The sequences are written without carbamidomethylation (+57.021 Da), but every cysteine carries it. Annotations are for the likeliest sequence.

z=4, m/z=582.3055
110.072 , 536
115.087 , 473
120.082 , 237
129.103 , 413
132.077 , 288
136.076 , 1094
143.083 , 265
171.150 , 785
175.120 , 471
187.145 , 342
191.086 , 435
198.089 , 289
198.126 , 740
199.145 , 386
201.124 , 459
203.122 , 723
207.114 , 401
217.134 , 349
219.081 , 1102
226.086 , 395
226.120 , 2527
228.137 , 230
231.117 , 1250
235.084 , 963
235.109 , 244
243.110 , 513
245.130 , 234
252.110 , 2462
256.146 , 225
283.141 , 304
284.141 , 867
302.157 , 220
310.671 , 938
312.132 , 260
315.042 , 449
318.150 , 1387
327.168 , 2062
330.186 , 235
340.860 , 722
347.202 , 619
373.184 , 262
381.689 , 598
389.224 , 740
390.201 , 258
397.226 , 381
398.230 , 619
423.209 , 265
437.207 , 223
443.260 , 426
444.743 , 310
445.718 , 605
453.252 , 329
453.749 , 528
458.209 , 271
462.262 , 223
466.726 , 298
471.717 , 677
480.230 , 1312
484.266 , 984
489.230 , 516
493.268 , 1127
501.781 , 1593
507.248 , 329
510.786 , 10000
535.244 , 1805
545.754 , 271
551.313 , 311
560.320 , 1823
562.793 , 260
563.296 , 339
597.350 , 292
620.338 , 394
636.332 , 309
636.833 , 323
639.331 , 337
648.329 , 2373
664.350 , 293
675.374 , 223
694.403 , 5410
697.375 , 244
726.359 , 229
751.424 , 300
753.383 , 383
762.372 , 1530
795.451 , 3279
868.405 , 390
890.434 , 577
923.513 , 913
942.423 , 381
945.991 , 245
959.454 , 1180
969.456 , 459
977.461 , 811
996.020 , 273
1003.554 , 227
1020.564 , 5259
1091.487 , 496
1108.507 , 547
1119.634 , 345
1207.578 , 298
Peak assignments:
y1 +R	175.120
y3 +TA	347.202
y4 +H	484.266
y5 +L	597.350
y6 +P	694.403
y7 +T	795.451
y7^2	398.230
y8 +Q	923.513
y8^2	462.262
y9 +P	1020.564
y9^2	510.786
y9^3	340.860
y10 +V	1119.634
y10^2	560.320
y12^2 +MV	675.374
b2 +NH	252.110
b4 +PW	535.244
b5 +I	648.329
b6 +N	762.372
b6^2	381.689
b7 +Q	890.434
b7^2	445.718
b8 +S	977.461
b9 +M	1108.507
b10 +V	1207.578
y7-H2O^2	389.224
y8-H2O^2	453.252
y8-NH3^2	453.749
y9-H2O^2	501.781
y10-H2O^2	551.313
b2-NH3	235.084
b7-NH3^2	437.207
b8-H2O	959.454
b8-H2O^2	480.230
b9-NH3	1091.487
b9-H2O^2	545.754
a4	507.248
a5	620.338
internal VV-CO	171.150
internal SM-CO	191.086
internal PQ-CO	198.126
internal VV	199.145
internal MV-CO	203.122
internal SM	219.081
internal PQ	226.120
internal IN	228.137
internal MV	231.117
internal NQ	243.110
internal PW-CO	256.146
internal PW	284.141
internal SMV	318.150
internal PQT	327.168
internal MVV	330.186
internal PWI	397.226
internal PWINQ	639.331
internal PWINQS	726.359
immonium H	110.072
Putative IDs:
- NHPWINQSMVVPQTPLHTAR (prob. 99%)
Calculated mass: 2325.1801 Da
Precursor error: +5.5 ppm
Cleavages seen: 16 of 19
Species: Homo sapiens
Order not fixed by the main ion series: N1-H2, P3-W4, T18-A19

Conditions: Sample: Homo sapiens. Spectra were acquired by HCD fragmentation.